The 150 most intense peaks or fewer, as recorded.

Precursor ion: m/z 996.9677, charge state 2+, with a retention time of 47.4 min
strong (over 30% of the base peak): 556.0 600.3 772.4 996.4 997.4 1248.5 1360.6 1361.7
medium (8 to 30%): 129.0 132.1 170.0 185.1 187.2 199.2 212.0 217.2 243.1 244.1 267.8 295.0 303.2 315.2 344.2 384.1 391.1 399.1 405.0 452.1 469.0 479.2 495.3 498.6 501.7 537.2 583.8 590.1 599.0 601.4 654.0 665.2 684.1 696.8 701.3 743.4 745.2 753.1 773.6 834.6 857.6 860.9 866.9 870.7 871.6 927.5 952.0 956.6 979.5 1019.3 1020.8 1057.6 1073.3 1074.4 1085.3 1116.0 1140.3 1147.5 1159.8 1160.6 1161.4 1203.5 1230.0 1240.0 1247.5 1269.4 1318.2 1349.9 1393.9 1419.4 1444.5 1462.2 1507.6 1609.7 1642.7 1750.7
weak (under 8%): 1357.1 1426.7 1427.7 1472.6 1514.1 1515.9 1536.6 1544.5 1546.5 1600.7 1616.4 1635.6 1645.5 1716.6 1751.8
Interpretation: NQDGAM[Oxidation]LSSSDVATPSLQR, 99%
PTMs: oxidation on M6; Calculated mass: 1991.9218 Da; Precursor error: -0.5 ppm; Matched intensity: 29%; Backbone bonds with an ion: 12 of 18
Annotation:
ion	m/z
y2	303.2
y5	600.3
y6	701.3
y7	772.4
y8	871.6
y10	1073.3
y10^2	537.2
y11	1160.6
y12	1247.5
y13	1360.6
y14	1507.6
y16	1635.6
y17	1750.7
b2	243.1
b5-NH3	469.0
b12-H2O	1203.5
b15-H2O	1472.6
y5 M+1	601.4
y7 M+1	773.6
y11 M+1	1161.4
y17 M+1	1751.8

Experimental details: The sample was taken from Xenopus laevis. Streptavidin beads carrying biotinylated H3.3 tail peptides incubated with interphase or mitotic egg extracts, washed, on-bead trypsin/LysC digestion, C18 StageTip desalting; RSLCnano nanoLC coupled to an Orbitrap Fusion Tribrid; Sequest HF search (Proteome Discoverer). Sample details: material: egg extract; extract: biotinylated H3.3 N-terminal tail peptide pull-down, streptavidin beads. Enzyme: trypsin. The spectra were recorded with HCD fragmentation. The fragment scans are low resolution (about ±0.5 m/z).